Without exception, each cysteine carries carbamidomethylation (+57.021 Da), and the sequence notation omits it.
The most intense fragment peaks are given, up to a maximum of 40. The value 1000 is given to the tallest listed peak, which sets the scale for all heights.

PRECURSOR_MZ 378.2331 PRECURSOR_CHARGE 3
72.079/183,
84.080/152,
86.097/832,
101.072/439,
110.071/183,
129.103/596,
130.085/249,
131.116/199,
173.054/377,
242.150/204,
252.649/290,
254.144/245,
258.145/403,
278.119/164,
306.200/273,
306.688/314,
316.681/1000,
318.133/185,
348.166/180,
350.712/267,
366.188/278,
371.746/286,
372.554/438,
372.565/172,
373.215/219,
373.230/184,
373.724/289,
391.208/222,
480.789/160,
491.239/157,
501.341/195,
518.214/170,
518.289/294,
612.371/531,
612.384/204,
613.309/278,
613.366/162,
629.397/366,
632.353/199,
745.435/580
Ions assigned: b5++ 316.681; imm. L/I 86.097; y1-H2O 129.103; b6 745.435; y5-NH3 612.371; imm. Q 101.072; prec-NH3+++ 372.554; y2-NH3 258.145; y5 629.397; y5-NH3++ 306.688; b4++ 252.649; y6++ 371.746; y1-NH3 130.085; b3 391.208; b6++ 373.215; int(IQ) 242.150; b5 632.353; y4 501.341; imm. V 72.079; imm. H 110.071; imm. K-NH3 84.080
Top hit: (+26.02)-VQHIQLLQK [probable, 85%]
Modifications: an acetaldehyde adduct on the N-terminus
Precursor mass error: +0.9 ppm
Explained intensity: 65%
Cleavages seen: 4 of 8
Source protein: Fibrinogen alpha chain (FGA, P02671)

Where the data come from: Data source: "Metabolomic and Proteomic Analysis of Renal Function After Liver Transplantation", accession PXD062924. Organism: Homo sapiens. Conditions of this sample: run type: pooled QC; method: iterative MS/MS, 8 µl injection, HSA/immunoglobulin depleted. Enzymatic digestion was performed using trypsin. Fragmented by CID.